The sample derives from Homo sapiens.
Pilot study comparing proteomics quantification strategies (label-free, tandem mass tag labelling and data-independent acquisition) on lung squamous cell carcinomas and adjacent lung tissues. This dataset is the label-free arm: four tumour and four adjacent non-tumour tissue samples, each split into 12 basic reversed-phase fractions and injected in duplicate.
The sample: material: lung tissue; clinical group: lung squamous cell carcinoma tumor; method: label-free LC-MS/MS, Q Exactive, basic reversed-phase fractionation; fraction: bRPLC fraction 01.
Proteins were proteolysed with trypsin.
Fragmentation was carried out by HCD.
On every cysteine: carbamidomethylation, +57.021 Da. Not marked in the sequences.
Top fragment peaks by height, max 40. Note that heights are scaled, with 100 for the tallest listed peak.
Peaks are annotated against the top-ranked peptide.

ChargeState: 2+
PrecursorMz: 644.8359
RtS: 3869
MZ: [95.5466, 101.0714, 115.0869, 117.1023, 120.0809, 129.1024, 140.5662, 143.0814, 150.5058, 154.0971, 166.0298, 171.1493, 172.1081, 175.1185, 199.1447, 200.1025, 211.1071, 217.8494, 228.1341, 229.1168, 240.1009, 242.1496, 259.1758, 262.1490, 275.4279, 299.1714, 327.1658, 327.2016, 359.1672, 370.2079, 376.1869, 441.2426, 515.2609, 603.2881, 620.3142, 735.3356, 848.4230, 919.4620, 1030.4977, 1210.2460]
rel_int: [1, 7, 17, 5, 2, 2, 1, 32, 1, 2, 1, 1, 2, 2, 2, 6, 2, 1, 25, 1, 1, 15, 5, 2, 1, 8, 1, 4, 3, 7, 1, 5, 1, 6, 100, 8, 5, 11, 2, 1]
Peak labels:
m/z 175.1185: y1 +R
m/z 262.1490: y2 +S
m/z 620.3142: y5 +PFN
m/z 735.3356: y6 +D
m/z 848.4230: y7 +L
m/z 919.4620: y8 +A
m/z 143.0814: b1 +[Carbamyl]-V
m/z 242.1496: b2 +V
m/z 370.2079: b3 +Q
m/z 441.2426: b4 +A
m/z 359.1672: y3-NH3
m/z 603.2881: y5-NH3
m/z 1030.4977: y9-NH3
m/z 515.2609: y9-H2O(2+)
m/z 115.0869: a1
m/z 172.1081: int. QA-CO
m/z 200.1025: int. QA
m/z 228.1341: int. VQ
m/z 229.1168: int. LD
m/z 299.1714: int. VQA
m/z 101.0714: imm Q
m/z 120.0809: imm F
Best hit: [Carbamyl]-VVQALDPFNSR [confident, 99%]
Modifications: carbamylation on the N-terminus; Molecular formula: C56H89N17O18; Theoretical neutral mass: 1287.6571 Da; Mass error: +0.1 ppm; Bonds covered: 8 of 10; Measured neutral mass: 1287.657 Da